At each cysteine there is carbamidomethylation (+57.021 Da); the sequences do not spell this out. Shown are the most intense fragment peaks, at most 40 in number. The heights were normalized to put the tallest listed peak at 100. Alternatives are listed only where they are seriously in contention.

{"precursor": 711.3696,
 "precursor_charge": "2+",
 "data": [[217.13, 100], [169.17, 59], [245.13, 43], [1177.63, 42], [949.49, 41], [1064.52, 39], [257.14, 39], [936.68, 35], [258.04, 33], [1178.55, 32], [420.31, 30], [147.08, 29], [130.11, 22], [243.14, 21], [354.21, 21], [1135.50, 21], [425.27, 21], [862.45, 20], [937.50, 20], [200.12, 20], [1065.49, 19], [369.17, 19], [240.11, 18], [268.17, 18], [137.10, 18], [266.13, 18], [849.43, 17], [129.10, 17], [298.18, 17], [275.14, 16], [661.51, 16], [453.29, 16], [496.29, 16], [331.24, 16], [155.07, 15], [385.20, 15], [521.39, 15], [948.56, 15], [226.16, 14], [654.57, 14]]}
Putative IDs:
1. IMLDSSNLQHQK[Label:13C(6)15N(2)] (99%)
Mods: a heavy SILAC label on K12
Calculated mass: 1420.7224 Da
Precursor mass error: +1.6 ppm
Protein match: Exosome complex exonuclease RRP44 (DIS3, Q9Y2L1)
Annotated peaks:
y1 +K[Label:13C(6)15N(2)]	155.07
y3 +HQ	420.31
y5 +LQ	661.51
y7 +SN	862.45
y8 +S	949.49
y9 +D	1064.52
y10 +L	1177.63
b2 +IM	245.13
y1-H2O	137.10
y2-NH3	266.13
a2	217.13
y9 M+1	1065.49
y10 M+1	1178.55

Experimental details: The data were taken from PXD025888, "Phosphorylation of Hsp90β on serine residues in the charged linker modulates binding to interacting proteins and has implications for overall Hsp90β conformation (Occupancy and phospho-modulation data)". The origin of the sample is Homo sapiens. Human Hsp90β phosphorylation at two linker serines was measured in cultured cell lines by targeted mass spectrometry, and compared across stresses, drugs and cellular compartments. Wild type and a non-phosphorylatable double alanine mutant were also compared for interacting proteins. Source instrument: Orbitrap Fusion. MS2 resolution: low (0.5 m/z tolerance).